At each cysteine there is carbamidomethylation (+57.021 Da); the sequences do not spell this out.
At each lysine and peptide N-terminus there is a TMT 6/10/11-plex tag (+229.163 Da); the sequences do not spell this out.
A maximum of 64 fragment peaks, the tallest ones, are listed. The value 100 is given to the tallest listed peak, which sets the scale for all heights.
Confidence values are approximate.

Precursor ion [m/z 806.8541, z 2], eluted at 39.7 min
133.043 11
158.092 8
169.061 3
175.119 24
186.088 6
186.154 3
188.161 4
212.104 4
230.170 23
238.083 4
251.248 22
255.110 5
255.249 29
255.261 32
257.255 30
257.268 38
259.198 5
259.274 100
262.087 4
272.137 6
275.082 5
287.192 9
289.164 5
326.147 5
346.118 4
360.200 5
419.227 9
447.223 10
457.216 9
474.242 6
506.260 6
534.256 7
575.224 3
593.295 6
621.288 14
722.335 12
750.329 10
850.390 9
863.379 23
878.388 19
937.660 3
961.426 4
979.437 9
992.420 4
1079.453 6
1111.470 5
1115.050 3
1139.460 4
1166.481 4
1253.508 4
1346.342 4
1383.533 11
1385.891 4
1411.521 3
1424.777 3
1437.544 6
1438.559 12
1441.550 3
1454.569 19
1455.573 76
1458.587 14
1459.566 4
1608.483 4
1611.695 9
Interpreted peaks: Imm-C(cam) 133.04 | y1-NH3 158.09 | y1 175.12 | tag ion 230.17 | a1 259.20 | y2-NH3 272.14 | b1 287.19 | y2 289.16 | internal CNA 346.12 | y3 360.20 | a2 419.23 | b2 447.22 | y4-NH3 457.22 | y4 474.24 | a3 506.26 | b3 534.26 | a4 593.30 | b4 621.29 | a5 722.34 | b5 750.33 | a7 850.39 | y8 863.38 | b7 878.39 | b8-H2O 961.43 | b8 979.44 | y9 992.42 | y10 1079.45 | a9 1111.47 | b9 1139.46 | y11 1166.48 | b10 1253.51
Peptide: GCSSEGATCNANR
Certainty: almost certain, 99%
Error: +0.3 ppm; Cleavages seen: 11 of 12; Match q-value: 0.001; From protein: Uncharacterized protein (MGAL_10B001023, A0A8B6GTF1); Precursor neutral mass: 1611.694 Da; Residues whose order the peaks leave open: G6-A7

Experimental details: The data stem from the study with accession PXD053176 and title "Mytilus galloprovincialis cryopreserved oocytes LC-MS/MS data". Origin (species): Mytilus galloprovincialis. The sample: material: oocytes; multiplexed conditions: seawater control, DMSO 1.5 M, ethylene glycol 1.5 M, each cryoprotectant with flash freezing or monitored slow freezing; fraction: 1. Digestion enzyme: trypsin. Acquisition instrument: LTQ Orbitrap Elite.